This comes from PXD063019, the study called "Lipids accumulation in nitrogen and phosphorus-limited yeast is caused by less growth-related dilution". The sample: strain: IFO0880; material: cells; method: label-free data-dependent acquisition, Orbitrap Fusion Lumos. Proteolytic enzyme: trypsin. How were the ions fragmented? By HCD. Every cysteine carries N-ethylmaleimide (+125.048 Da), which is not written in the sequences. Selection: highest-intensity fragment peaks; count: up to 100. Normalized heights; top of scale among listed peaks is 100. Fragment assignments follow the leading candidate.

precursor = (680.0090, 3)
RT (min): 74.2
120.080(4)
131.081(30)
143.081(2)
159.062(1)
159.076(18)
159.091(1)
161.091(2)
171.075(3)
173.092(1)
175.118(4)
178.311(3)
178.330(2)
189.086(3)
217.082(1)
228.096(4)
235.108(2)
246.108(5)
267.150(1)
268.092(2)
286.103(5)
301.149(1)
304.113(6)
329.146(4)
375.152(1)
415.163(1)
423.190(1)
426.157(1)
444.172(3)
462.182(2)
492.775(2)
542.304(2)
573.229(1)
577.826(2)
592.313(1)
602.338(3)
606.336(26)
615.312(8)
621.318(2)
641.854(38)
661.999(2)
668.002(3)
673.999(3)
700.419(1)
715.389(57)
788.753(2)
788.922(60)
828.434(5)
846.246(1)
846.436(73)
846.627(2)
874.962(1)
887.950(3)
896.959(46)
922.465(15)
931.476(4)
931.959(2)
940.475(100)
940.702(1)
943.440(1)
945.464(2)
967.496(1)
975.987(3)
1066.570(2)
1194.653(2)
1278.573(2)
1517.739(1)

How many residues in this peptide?
Length: 18 residues.

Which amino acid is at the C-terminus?
That is arginine (R).

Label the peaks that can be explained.
m/z 120.080: immonium F
m/z 131.081: a2
m/z 159.076: b2
m/z 159.091: immonium W
m/z 161.091: internal ST-28
m/z 171.075: internal ST-18
m/z 175.118: y1
m/z 189.086: internal ST
m/z 217.082: internal TD
m/z 228.096: b3-18
m/z 246.108: b3
m/z 286.103: internal STD-18
m/z 304.113: internal STD
m/z 329.146: b4-18
m/z 375.152: internal ASTD
m/z 444.172: b5-18
m/z 462.182: b5
m/z 492.775: y7(2+)
m/z 542.304: y8(2+)
m/z 577.826: y9(2+)
m/z 602.338: y4
m/z 606.336: y10(2+)
m/z 641.854: y11(2+)
m/z 673.999: precursor-18(3+)
m/z 715.389: y12(2+)
m/z 788.922: y13(2+)
m/z 828.434: y6
m/z 846.436: y14(2+)
m/z 887.950: y15-18(2+)
m/z 896.959: y15(2+)
m/z 931.476: y16-18(2+)
m/z 931.959: y16-17(2+)
m/z 940.475: y16(2+)
m/z 975.987: y17(2+)
m/z 1066.570: y8-17

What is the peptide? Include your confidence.
SASTDFFAGAVRPELWQR 99%

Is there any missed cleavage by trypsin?
Count: 0.

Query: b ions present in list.
b2, b3 and b5.

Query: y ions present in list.
y1, y4, y6, y7, y8, y9, y10, y11, y12, y13, y14, y15, y16 and y17.

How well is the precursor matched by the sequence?
Calculated m/z 680.0096 implies an error of -0.8 ppm.